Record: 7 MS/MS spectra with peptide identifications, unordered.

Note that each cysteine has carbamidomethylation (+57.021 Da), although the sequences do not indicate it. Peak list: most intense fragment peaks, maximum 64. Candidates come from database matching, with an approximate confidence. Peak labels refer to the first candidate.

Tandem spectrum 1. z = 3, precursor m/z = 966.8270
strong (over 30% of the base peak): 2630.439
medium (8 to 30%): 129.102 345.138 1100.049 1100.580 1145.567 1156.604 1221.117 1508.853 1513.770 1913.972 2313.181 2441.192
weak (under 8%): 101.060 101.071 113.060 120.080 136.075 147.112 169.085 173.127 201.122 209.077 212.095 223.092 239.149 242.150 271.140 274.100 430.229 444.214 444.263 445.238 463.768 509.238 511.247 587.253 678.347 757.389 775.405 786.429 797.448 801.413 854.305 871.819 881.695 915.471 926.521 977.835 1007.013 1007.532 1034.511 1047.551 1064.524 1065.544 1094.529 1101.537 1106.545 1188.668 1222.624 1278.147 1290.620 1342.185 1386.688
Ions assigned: {"y1": 147.112, "y7": 801.413, "y13": 1513.770, "y13^2": 757.389, "y17": 1913.972, "y18^2": 1007.013, "y19^2": 1064.524, "y20^2": 1100.049, "y21^2": 1156.604, "y22": 2441.192, "y22^2": 1221.117, "b3": 274.100, "b4": 345.138, "b6": 587.253, "y1-18": 129.102, "y3-17": 444.214, "y9-17": 1101.537, "Imm-Q": 101.071}
Plausible peptides:
1. SEGALELADVSAELPGLKWMPGVSQWK, 90%
From protein: RNA cytosine C(5)-methyltransferase NSUN2 (Nsun2, Q1HFZ0)

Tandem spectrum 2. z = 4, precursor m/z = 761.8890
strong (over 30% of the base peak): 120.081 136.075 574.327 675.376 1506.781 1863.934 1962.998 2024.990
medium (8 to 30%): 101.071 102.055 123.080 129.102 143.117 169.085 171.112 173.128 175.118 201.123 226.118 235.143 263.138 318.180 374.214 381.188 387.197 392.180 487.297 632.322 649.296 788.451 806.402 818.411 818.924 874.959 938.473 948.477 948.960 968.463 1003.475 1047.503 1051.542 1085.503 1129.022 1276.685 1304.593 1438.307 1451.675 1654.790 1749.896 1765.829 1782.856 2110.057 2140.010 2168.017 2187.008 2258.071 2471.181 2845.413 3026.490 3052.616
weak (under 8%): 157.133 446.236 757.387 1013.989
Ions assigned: {"y1": 175.118, "y3": 374.214, "y4": 487.297, "y5": 574.327, "y6": 675.376, "y7": 788.451, "b2": 201.123, "b9": 1047.503, "b11": 1304.593, "b12": 1451.675, "b17^2": 968.463, "b20^2": 1129.022, "b22": 2471.181, "b19-18": 2168.017, "a2": 173.128, "prec-18^4": 757.387, "Imm-Q": 101.071, "Imm-E": 102.055, "Imm-F": 120.081, "Imm-Y": 136.075}
Plausible peptides:
1. SLEEGRDFIQEFPKSTAYSALTSIAQR, 90%
From protein: Cytosolic Fe-S cluster assembly factor NUBP2 (Nubp2, Q9R061)

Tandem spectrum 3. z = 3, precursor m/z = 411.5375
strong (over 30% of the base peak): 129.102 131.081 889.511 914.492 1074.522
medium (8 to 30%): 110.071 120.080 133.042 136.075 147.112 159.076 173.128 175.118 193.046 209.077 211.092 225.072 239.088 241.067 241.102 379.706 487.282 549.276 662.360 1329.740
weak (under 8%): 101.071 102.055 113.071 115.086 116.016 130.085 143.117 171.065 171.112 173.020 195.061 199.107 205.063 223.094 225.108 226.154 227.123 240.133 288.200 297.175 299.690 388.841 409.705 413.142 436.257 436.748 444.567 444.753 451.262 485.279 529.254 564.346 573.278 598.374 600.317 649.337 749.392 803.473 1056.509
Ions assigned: {"y1": 175.118, "y2": 288.200, "y5": 598.374, "y5^2": 299.690, "y6^2": 379.706, "y8": 914.492, "y9": 1074.522, "y10^2": 573.278, "b2": 159.076, "y9-17^2": 529.254, "a2": 131.081, "Imm-C(cam)": 133.042}
Plausible peptides:
1. SACGVCPGRLR, 99%

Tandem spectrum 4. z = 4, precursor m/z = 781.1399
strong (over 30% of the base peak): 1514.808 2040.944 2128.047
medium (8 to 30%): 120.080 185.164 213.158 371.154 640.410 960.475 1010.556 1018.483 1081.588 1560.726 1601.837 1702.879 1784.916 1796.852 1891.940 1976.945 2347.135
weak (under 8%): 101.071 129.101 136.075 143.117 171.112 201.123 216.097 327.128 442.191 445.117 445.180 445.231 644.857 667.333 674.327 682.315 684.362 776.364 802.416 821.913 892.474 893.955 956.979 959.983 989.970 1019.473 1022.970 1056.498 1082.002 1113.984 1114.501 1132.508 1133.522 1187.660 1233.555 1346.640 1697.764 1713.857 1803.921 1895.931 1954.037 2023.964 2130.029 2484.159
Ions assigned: {"y11": 1187.660, "y12^2": 644.857, "y14": 1514.808, "y15": 1601.837, "y16": 1702.879, "y17": 1803.921, "y18^2": 959.983, "b2": 216.097, "b6": 684.362, "b8": 960.475, "b10": 1132.508, "y17-17^2": 893.955, "b3-17": 327.128, "b6-17": 667.333, "b10-18": 1114.501, "a1": 101.071, "Imm-F": 120.080}
Plausible peptides:
1. QSQIQVFEDGADTTSPETPDSSASKVLKR, 90%

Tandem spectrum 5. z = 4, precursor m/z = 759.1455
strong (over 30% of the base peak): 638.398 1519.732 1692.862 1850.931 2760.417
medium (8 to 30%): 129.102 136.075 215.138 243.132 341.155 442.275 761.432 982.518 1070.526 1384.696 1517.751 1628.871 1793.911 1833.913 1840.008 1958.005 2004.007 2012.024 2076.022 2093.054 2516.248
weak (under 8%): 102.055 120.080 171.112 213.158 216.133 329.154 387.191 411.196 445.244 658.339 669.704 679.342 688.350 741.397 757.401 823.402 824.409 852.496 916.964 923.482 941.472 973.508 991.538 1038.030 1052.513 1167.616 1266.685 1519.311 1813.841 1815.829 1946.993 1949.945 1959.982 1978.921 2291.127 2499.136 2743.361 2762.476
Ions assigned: {"y11": 1167.616, "y12": 1266.685, "y16": 1692.862, "y17": 1793.911, "y18": 1850.931, "y19^2": 982.518, "y20": 2093.054, "b2": 243.132, "b4": 387.191, "b7": 658.339, "b10": 941.472, "b11": 1070.526, "b20": 2004.007, "y1-18": 129.102, "y16-64": 1628.871, "y18-17": 1833.913, "y18-18^2": 916.964, "y19-17": 1946.993, "y19-18^2": 973.508, "y20-17": 2076.022, "y20-18^2": 1038.030, "y25-18": 2516.248, "b9-18": 824.409, "b10-18": 923.482, "b11-18": 1052.513, "a2": 215.138, "int. IG": 171.112, "Imm-E": 102.055}
Plausible peptides:
1. IEGSITGPSVEIGTPDVDVHGLGGKLNM(+15.99)PK, 90%
From protein: AHNAK nucleoprotein (Ahnak, E9Q616)

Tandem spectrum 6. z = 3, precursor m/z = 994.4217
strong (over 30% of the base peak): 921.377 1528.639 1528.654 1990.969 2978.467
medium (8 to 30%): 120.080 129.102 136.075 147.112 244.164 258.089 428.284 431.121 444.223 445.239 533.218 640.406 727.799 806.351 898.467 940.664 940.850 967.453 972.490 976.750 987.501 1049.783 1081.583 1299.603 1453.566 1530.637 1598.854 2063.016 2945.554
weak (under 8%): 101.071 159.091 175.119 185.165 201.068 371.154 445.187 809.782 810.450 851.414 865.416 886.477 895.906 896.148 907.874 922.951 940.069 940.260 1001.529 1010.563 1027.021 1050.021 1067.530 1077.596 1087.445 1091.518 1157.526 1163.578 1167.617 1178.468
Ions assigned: {"y1": 147.112, "y2": 244.164, "y8": 967.453, "y13": 1528.654, "b7": 806.351, "b8": 921.377, "b10": 1178.468, "b12": 1453.566, "y1-18": 129.102, "int. PCFQ": 533.218, "Imm-Q": 101.071, "Imm-F": 120.080, "Imm-Y": 136.075, "Imm-W": 159.091}
Plausible peptides:
1. GSRDFGWDPCFQPDGYEQTYAEMPK, 90%
From protein: Inosine triphosphate pyrophosphatase (Itpa, Q9D892)

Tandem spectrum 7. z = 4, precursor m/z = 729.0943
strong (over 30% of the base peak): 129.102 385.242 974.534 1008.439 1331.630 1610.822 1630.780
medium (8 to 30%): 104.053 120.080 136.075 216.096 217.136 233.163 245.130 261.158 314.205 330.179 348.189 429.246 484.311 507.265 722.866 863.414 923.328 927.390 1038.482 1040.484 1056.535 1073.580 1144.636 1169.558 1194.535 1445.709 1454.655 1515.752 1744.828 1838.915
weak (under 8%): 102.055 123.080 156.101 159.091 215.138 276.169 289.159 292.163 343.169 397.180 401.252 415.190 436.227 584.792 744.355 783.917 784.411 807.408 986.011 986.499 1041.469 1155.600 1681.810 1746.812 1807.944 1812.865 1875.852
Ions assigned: {"y3": 289.159, "y4": 436.227, "y5": 507.265, "y9": 927.390, "y10": 1040.484, "y11^2": 584.792, "y12": 1331.630, "y13^2": 722.866, "y14": 1515.752, "y15": 1630.780, "y16": 1744.828, "y17": 1875.852, "b2": 276.169, "b8": 1038.482, "b6-17": 744.355, "int. ALY": 348.189, "Imm-E": 102.055, "Imm-M": 104.053, "Imm-F": 120.080, "Imm-Y": 136.075}
Plausible peptides:
1. FKLEENYNMNDALYKLGM(+15.99)TDAFGGR, 99%

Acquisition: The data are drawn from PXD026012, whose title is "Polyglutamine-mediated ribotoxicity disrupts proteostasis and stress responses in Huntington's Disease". Species listed for the study: Homo sapiens and Mus musculus. Digestion enzyme: trypsin. Processing: isotope clusters collapsed and converted to charge 1; other peaks left as measured.